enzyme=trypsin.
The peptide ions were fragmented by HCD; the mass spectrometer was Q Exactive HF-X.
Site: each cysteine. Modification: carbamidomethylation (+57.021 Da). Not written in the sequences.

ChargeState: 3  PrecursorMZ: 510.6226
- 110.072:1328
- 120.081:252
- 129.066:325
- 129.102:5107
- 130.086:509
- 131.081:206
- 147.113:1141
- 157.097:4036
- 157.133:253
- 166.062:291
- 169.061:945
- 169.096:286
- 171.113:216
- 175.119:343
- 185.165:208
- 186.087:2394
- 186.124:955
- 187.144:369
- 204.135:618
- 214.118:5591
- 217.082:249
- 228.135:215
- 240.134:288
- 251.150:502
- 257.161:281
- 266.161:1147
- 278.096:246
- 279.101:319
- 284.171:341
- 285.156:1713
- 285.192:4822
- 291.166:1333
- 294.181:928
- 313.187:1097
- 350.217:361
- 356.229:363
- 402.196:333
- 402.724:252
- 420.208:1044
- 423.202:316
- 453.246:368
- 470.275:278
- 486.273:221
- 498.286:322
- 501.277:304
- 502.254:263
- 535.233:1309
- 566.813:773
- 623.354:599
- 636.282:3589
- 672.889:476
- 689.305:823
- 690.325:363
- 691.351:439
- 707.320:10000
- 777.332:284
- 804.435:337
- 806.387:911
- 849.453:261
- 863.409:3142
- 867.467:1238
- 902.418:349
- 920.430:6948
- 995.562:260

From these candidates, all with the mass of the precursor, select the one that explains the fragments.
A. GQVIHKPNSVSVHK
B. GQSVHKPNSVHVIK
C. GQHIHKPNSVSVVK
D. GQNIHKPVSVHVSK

The answer is A, GQVIHKPNSVSVHK.

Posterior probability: 0.99
Ion assignments:
* 110.072 = immonium H
* 129.102 = y(1)-H2O
* 130.086 = y(1)-NH3
* 147.113 = y(1)
* 169.061 = b(2)-NH3
* 186.087 = b(2)
* 257.161 = a(3)
* 266.161 = y(2)-H2O
* 284.171 = y(2)
* 285.156 = b(3)
* 453.246 = y(4)-NH3
* 470.275 = y(4)
* 498.286 = y(9)++
* 566.813 = y(10)++
* 623.354 = y(11)++
* 672.889 = y(12)++
* 849.453 = y(8)-H2O
* 867.467 = y(8)
* 995.562 = y(9)
Probably co-isolated: VGGVATDESGK (2+), giving b(2) 157.097, y(2) 204.135, b(3) 214.118, y(3) 291.166, b(4) 313.187, y(4) 420.208, y(5) 535.233, y(6) 636.282, y(7) 707.320, y(8) 806.387, y(9) 863.409, y(10) 920.430